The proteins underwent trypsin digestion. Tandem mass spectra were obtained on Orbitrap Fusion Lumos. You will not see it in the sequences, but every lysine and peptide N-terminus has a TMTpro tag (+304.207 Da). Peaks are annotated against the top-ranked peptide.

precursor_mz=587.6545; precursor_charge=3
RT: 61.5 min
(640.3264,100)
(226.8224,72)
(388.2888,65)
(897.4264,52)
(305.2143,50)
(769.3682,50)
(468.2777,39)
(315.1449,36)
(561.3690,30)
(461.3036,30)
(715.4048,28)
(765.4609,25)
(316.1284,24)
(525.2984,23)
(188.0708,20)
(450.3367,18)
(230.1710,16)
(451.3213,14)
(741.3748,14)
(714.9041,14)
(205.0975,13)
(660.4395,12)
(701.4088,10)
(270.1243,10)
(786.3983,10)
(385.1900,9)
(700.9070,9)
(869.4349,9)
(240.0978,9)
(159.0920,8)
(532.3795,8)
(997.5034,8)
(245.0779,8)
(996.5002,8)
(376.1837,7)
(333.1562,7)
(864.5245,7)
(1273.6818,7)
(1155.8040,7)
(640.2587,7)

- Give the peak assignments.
  y(1)+	205.0975
y(2)+	333.1562
y(3)+	765.4609
y(4)+	864.5245
b(1)+	468.2777
b(2)+	525.2984
b(3)+	640.3264
b(4)+	769.3682
b(5)+	897.4264
b(6)+	996.5002
b(7)++	714.9041
y(2)-H2O+	315.1449
y(2)-NH3+	316.1284
a(4)+	741.3748
a(5)+	869.4349
DE internal	245.0779
VK internal	532.3795
KQ internal	561.3690
QVK internal	660.4395
W immonium	159.0920
whole tag	305.2143
b(6)+ 13C	997.5034

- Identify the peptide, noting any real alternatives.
  1) YGDEQVKQW (0.99)

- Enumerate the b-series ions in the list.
  b1, b2, b3, b4, b5, b6 and b7.

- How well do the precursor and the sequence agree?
  The calculated m/z comes out at 587.6536, for an error of +1.5 ppm.